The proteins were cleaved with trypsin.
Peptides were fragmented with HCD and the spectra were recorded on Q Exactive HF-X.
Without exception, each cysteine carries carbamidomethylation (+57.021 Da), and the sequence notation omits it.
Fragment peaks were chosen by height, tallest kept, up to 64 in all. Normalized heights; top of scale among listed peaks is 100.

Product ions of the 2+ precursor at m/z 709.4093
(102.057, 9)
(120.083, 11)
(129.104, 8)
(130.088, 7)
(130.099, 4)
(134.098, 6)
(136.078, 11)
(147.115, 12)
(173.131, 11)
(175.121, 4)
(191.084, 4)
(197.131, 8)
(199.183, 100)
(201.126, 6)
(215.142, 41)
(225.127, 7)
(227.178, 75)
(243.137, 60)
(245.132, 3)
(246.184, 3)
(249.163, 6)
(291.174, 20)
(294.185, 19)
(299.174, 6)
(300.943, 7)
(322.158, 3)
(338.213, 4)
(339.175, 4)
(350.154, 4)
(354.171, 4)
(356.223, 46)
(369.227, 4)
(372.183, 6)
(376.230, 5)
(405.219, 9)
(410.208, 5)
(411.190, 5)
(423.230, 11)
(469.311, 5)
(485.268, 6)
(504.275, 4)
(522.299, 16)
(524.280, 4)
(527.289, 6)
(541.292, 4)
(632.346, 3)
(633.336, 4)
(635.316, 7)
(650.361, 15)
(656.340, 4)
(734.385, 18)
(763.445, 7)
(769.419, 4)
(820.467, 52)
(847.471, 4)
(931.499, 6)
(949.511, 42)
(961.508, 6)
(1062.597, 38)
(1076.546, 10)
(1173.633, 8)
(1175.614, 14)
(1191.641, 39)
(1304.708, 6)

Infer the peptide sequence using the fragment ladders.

A neutral mass of 1416.804 Da follows from the precursor at m/z 709.4093 with charge 2+.

y series (read from the C-terminus; start 19.018, water plus a proton):
y1 147.115: +128.097 = K
y2 294.185: +147.070 = F
y3 423.230: +129.045 = E
y4 522.299: +99.069 = V
y5 650.361: +128.062 = Q
y6 763.445: +113.084 = L/I
y7 820.467: +57.022 = G
y8 949.511: +129.044 = E
y9 1062.597: +113.086 = L/I
y10 1191.641: +129.044 = E
Delta (MH+ - last y): 226.17 = possibly L/I + L/I

b ladder as read from the N-terminus, with a proton (1.007) as the base:
b2 227.178: +226.171 = possibly L/I + L/I
b3 356.223: +129.045 = E
b4 469.311: +113.088 = L/I

Together the steps give [226.171 Da]ELEGLQVEFK, with each open stretch written as its mass. Leu and Ile weigh the same, so both are written L.

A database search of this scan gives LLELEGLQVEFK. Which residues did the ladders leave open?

The gap of 226.171 is LL, calculated 226.168.
Peptide mass: 1416.786 Da (calculated).

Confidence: 0.99
Annotated peaks: {"199.183": "a(2)", "227.178": "b(2)", "820.467": "y(7)", "356.223": "b(3)", "949.511": "y(8)", "1191.641": "y(10)", "1062.597": "y(9)", "294.185": "y(2)", "522.299": "y(4)", "650.361": "y(5)", "147.115": "y(1)", "120.083": "Imm-F", "423.230": "y(3)", "405.219": "y(3)-H2O", "102.057": "Imm-E", "129.104": "y(1)-H2O", "1173.633": "y(10)-H2O", "763.445": "y(6)", "130.088": "y(1)-NH3", "931.499": "y(8)-H2O", "299.174": "int. GLQ", "372.183": "int. ELE", "485.268": "int. LELE", "469.311": "b(4)", "633.336": "y(5)-NH3", "338.213": "b(3)-H2O", "354.171": "int. ELE-H2O", "632.346": "y(5)-H2O"}
Likely co-fragmented peptide: IEVDNIVMEEVK [z=2] - b(2) 243.137, y(2) 246.184, y(4) 504.275, y(5) 635.316, y(6) 734.385, y(7) 847.471, y(8) 961.508, y(9) 1076.546, y(10) 1175.614